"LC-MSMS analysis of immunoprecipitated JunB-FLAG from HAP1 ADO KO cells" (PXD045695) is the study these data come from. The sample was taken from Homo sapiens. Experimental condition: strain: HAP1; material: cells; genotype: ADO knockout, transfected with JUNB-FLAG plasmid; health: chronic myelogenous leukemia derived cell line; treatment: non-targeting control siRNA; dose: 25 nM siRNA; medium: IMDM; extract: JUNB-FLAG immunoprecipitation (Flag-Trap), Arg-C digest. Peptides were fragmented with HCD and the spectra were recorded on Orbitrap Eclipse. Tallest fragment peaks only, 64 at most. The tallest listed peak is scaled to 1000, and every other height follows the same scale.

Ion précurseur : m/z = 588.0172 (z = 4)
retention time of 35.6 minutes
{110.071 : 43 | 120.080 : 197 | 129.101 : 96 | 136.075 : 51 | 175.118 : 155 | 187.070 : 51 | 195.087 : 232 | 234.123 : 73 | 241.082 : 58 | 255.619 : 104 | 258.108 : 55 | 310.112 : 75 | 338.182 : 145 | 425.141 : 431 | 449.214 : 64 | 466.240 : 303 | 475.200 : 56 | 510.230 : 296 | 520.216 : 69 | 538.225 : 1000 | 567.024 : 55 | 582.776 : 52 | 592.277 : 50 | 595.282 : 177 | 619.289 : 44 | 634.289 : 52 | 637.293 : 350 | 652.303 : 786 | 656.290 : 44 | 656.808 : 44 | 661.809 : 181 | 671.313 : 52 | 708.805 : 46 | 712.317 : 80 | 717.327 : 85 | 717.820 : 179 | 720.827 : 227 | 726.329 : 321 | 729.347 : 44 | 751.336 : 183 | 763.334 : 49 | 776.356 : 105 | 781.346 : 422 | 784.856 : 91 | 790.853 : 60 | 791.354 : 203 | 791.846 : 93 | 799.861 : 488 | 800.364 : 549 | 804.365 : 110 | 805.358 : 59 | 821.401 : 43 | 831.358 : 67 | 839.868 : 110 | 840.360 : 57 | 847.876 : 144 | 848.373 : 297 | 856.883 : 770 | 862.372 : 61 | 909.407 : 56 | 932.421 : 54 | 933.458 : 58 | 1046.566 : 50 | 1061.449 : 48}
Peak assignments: y1 (175.118); y2 (338.182); y3 (466.240); y4 (595.282); y5 (652.303); y6 (781.346); y7 (909.407); y10(2+) (661.809); y11(2+) (726.329); y12(2+) (799.861); y13(2+) (856.883); b2 (195.087); b3 (310.112); b4 (425.141); b5 (538.225); b6 (637.293); b7 (751.336); b10(2+) (592.277); b12(2+) (720.827); b13(2+) (784.856); y3-17 (449.214); y5-18 (634.289); y6-18 (763.334); y11-18(2+) (717.327); y11-17(2+) (717.820); y12-18(2+) (790.853); y12-17(2+) (791.354); y13-18(2+) (847.876); y13-17(2+) (848.373); b5-18 (520.216); b6-18 (619.289); b12-17(2+) (712.317); a5 (510.230); EG internal (187.070); QE internal (258.108); Imm-H (110.071); Imm-F (120.080); Imm-Y (136.075); y12(2+) isotope (800.364)
Best match: GHDDIVNFERQEQEGEQYR
Est. probability: 99%
Formula: C98H145N31O37
Precursor error: -0.9 ppm
Matched intensity: 85%
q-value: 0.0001
Source protein: Pleckstrin homology domain-containing family A member 7 (PLEKHA7, Q6IQ23)
Location: 328-346
Neutral mass: 2348.040 Da
Order not fixed by the main ion series: G1-H2, Q11-E12